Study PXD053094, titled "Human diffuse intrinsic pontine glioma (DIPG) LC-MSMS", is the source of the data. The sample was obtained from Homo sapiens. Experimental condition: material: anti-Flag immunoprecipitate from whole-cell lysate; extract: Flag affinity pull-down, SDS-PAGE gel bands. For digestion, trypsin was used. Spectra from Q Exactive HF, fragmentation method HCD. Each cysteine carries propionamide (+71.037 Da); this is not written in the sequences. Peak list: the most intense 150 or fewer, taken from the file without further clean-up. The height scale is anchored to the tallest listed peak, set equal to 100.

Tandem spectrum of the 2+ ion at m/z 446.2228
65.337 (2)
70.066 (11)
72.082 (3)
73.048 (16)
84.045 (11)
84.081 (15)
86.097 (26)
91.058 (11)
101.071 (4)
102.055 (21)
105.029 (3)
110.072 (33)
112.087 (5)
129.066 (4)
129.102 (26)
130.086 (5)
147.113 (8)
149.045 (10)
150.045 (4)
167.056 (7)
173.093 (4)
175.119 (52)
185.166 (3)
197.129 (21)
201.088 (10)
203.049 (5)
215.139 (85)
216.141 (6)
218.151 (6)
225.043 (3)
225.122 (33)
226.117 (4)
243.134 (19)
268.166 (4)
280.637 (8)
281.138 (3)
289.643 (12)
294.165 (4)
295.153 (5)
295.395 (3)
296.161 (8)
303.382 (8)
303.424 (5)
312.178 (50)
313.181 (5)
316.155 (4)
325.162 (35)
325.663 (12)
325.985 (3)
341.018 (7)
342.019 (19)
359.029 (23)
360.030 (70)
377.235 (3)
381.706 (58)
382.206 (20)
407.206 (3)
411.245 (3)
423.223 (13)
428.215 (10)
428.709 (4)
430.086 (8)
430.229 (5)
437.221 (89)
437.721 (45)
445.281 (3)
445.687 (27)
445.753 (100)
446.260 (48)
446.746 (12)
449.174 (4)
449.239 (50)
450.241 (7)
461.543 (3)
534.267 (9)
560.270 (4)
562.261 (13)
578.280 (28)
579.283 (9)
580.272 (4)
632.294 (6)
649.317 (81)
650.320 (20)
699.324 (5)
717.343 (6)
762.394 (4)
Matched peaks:
| m/z | ion |
|---|---|
| 84.045 | E-H2O immonium |
| 86.097 | L/I immonium |
| 102.055 | a_1 |
| 110.072 | H immonium |
| 112.087 | R-NH3 immonium |
| 173.093 | int(AE-CO) |
| 175.119 | y_1 |
| 201.088 | int(AE) |
| 215.139 | a_2 |
| 216.141 | a_2 M+1 |
| 225.122 | b_2-H2O |
| 243.134 | b_2 |
| 280.637 | y_4-H2O++ |
| 281.138 | y_4-H2O++ M+1 |
| 289.643 | y_4++ |
| 294.165 | y_2-H2O |
| 295.153 | y_2-NH3 |
| 296.161 | b_3-H2O |
| 312.178 | y_2 |
| 313.181 | y_2 M+1 |
| 316.155 | y_5-H2O++ |
| 325.162 | y_5++ |
| 325.663 | y_5++ M+1 |
| 381.706 | y_6++ |
| 382.206 | y_6++ M+1 |
| 437.221 | parent-H2O++ |
| 437.721 | parent-H2O++ M+1 |
| 449.239 | y_3 |
| 450.241 | y_3 M+1 |
| 560.270 | y_4-H2O |
| 562.261 | b_5-H2O |
| 578.280 | y_4 |
| 579.283 | y_4 M+1 |
| 580.272 | b_5 |
| 632.294 | y_5-NH3 |
| 649.317 | y_5 |
| 650.320 | y_5 M+1 |
| 699.324 | b_6-H2O |
| 762.394 | y_6 |
Rank 1: ELAEHHR
ID confidence: 90%
Molecular formula: C37H58N14O12; Theoretical neutral mass: 890.4359 Da; Mass error: -5.4 ppm; Share of listed intensity explained: 61%; Backbone bonds with an ion: 6 of 6; Source protein: Constitutive coactivator of peroxisome proliferator-activated receptor gamma (FAM120B, Q96EK7); Species: Homo sapiens; Neutral mass: 890.431 Da; Order not fixed by the main ion series: none